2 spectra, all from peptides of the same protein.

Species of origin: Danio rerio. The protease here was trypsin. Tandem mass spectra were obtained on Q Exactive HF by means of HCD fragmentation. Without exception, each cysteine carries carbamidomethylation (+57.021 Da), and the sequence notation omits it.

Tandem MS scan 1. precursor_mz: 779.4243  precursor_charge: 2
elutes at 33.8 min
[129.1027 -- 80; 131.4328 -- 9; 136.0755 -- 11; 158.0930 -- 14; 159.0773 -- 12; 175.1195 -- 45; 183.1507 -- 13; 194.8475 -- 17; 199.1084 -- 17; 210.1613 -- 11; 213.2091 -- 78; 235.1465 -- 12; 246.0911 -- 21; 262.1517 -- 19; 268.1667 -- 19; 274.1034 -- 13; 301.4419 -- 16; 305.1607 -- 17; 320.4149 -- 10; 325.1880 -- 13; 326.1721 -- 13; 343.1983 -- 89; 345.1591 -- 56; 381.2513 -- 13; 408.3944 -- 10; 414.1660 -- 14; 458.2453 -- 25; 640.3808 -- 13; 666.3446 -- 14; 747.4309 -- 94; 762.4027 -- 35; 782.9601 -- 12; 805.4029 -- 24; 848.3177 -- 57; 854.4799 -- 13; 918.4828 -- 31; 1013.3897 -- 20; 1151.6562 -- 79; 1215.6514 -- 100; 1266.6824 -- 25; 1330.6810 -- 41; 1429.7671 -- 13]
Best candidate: KVDPSLLQIM(ox)NQR, firm
Labelled peaks:
- 1215.65: y10
- 747.43: precursor-CH4SO(2+)
- 343.20: b3
- 1151.66: y10-CH4SO
- 175.12: y1
- 1330.68: y11
- 918.48: y7
- 1266.68: y11-CH4SO
- 805.40: y6
- 158.09: y1-NH3
- 854.48: y7-CH4SO
- 326.17: b3-NH3
- 325.19: b3-H2O
- 210.16: b2-H2O

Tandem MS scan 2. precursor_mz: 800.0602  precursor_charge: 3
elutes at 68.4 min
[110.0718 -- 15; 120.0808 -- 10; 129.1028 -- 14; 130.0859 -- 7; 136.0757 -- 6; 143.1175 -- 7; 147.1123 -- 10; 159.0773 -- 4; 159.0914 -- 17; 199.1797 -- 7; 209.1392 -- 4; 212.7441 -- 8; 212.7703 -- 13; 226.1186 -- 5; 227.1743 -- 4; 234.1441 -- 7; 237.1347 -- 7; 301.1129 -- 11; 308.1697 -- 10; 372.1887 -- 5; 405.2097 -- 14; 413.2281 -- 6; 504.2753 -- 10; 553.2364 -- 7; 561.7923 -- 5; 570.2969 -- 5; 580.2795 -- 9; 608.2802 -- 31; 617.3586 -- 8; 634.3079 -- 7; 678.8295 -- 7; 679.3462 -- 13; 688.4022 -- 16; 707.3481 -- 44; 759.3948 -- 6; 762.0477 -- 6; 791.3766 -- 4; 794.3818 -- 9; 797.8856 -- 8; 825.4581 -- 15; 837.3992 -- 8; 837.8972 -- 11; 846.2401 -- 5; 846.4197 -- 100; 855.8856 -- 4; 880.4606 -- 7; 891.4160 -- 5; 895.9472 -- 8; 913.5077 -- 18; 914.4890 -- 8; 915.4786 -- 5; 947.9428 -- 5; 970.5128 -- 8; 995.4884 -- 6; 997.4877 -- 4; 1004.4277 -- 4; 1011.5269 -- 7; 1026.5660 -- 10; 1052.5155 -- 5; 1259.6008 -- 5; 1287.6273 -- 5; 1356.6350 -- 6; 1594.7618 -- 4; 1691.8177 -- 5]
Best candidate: DAGGVAHVPPGWDQWHALVGNSK, firm
Labelled peaks:
- 846.42: y15(2+)
- 707.35: b8
- 608.28: b7
- 159.09: W immonium
- 688.40: y7
- 110.07: H immonium
- 825.46: y8
- 405.21: y4
- 129.10: y1-H2O
- 679.35: a8
- 837.90: y15-NH3(2+)
- 301.11: b4
- 308.17: internal VAH
- 504.28: y5
- 147.11: y1
- 580.28: a7
- 794.38: precursor-NH3(3+)
- 895.95: y16(2+)
- 797.89: y14(2+)
- 837.40: y15-H2O(2+)
- 617.36: y6
- 553.24: internal PPGWD
- 237.13: internal HV
- 130.09: y1-NH3
- 1011.53: y9
- 234.14: y2
- 413.23: y8(2+)
- 561.79: y10-NH3(2+)
- 1259.60: b13
- 1691.82: y15
- 947.94: b18(2+)
- 891.42: b17(2+)
- 570.30: y10(2+)
- 159.08: a2
- 1594.76: y14
- 855.89: b16(2+)
- 997.49: b19(2+)
- 209.14: internal HV-CO

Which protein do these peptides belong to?
N-acetylglucosamine-6-sulfatase (gnsb, A0A0R4IMG2).

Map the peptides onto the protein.
DAGGVAHVPPGWDQWHALVGNSK (143-165), KVDPSLLQIMNQR (479-491).

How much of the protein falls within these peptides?
7% (36 of 507 residues).